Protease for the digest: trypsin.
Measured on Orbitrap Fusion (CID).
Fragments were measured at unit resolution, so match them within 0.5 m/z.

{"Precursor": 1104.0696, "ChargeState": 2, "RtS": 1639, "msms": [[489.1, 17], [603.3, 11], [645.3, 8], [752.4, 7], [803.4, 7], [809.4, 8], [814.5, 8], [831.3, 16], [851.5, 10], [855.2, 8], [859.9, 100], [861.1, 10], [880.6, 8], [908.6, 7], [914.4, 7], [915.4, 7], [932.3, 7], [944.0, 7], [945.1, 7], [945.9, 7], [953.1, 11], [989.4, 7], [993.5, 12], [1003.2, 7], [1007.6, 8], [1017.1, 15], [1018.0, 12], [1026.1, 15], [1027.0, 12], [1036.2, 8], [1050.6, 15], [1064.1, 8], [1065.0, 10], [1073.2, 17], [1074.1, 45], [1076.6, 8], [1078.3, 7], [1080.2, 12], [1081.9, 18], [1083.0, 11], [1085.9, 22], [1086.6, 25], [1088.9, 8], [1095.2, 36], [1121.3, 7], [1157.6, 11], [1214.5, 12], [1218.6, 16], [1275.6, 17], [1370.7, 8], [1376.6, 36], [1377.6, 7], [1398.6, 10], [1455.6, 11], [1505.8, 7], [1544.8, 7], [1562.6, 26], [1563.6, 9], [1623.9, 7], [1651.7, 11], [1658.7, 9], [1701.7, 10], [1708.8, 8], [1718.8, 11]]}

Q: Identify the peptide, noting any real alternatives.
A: (+229.16)-SGDRGETGPAGP(+15.99)AGPVGPVGAR (0.90)

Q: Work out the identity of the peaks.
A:
- b3, 489.1
- b4, 645.3
- y8, 752.4
- a6, 803.4
- y9, 809.4
- b6-17, 814.5
- b6, 831.3
- y19^2, 859.9
- y10, 880.6
- y20-18^2, 908.6
- b7-18, 914.4
- b7, 932.3
- y21^2, 945.9
- b19^2, 953.1
- b8, 989.4
- y11, 993.5
- b21^2, 1017.1
- y12, 1050.6
- b9, 1086.6
- precursor-18^2, 1095.2
- b10, 1157.6
- b11, 1214.5
- y14, 1218.6
- y15, 1275.6
- a13, 1370.7
- y16, 1376.6
- y16 isotope, 1377.6
- b13, 1398.6
- b14, 1455.6
- y17, 1505.8
- y18-18, 1544.8
- y18, 1562.6
- y18 isotope, 1563.6
- b16, 1651.7
- y19-17, 1701.7
- b17, 1708.8
- y19, 1718.8

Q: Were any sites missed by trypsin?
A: 1 found, after R4.

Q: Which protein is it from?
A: Collagen alpha-1(I) chain (COL1A1, P02452), residues 1063 to 1084.

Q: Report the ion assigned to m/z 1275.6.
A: m/z 1275.6 is y15: the last 15 residues (GPAGPAGPVGPVGAR), charge 1+.